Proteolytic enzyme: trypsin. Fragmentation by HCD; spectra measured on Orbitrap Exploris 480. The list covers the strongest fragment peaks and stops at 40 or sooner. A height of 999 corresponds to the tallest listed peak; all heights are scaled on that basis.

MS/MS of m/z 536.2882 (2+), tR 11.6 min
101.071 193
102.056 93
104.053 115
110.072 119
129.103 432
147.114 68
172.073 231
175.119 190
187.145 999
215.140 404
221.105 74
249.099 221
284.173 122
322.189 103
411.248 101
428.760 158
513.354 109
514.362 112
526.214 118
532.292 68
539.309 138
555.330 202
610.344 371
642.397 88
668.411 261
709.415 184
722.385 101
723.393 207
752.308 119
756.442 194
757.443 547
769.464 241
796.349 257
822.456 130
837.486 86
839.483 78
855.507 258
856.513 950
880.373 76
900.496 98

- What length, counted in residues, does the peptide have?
  It has 10 residues.

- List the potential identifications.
  1. GNMTLTGIHK (confidence 0.99)

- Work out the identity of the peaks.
  - y1-H2O, 129.103
- y6, 668.411
- y7, 769.464
- b2, 172.073
- y5, 555.330
- y2, 284.173
- Imm-H, 110.072
- Imm-M, 104.053
- y8, 900.496
- y1, 147.114
Likely interfering peptide: TIVNEIRPK, charge 2, m/z 535.33; its peaks: b2 215.140, y4 513.354, y5 642.397, y6 756.442, y7 855.507